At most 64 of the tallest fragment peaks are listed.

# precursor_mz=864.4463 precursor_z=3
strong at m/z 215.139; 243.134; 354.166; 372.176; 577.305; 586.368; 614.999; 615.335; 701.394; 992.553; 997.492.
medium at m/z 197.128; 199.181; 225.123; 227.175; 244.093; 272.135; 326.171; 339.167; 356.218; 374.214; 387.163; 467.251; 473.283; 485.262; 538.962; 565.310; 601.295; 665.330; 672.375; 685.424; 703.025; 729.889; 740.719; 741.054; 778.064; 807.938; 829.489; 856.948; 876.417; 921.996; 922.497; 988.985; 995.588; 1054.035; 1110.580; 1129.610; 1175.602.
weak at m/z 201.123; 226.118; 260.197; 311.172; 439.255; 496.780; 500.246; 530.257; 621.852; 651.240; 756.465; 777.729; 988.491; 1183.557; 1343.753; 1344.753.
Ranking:
1) ELELLC[+47.9847]LDRDTLHYKDLVAQR 90%
Formula: C111H183N31O38S
Calculated monoisotopic mass: 2590.3061 Da
Error: +4.2 ppm
Explained intensity: 67%
Residues the ladder does not order: E1-L2, L7-D8, A19-R21
Ions assigned: y3 +AQR (374.21), y4 +V (473.28), y5 +L (586.37), y6 +D (701.39), y7 +K (829.49), y8 +Y (992.55), y8 2+ (496.78), y9 +H (1129.61), y9 2+ (565.31), y10 2+ +L (621.85), y11 +T (1343.75), y11 2+ (672.38), y12 2+ +D (729.89), y13 2+ +R (807.94), y15 2+ +LD (922.00), y16 2+ +C[+47.9847] (997.49), y17 2+ +L (1054.04), y18 2+ +L (1110.58), y18 3+ (740.72), b2 +EL (243.13), b3 +E (372.18), b4 +L (485.26), y14-NH3 2+ (856.95), y16-H2O 2+ (988.49), y16-NH3 2+ (988.99), b2-H2O (225.12), b3-H2O (354.17), b4-H2O (467.25), a2 (215.14), internal-LL-CO (199.18), internal-LL (227.18), internal-DR (272.14), internal-LEL (356.22), internal-DRD (387.16), internal-LDRD (500.25), y18 3+ iso1 (741.05), y15 2+ iso1 (922.50), y11 iso1 (1344.75)

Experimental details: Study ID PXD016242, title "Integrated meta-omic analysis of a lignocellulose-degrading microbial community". Conditions of this sample: organism: SEM1b microbial consortium (Ruminiclostridium thermocellum, Coprothermobacter proteolyticus, Methanothermobacter thermautotrophicus and others); material: cells from culture; medium: spruce cellulose medium; time: 23 h. Proteins were proteolysed with trypsin. Spectra were acquired by HCD fragmentation; the instrument was Q Exactive.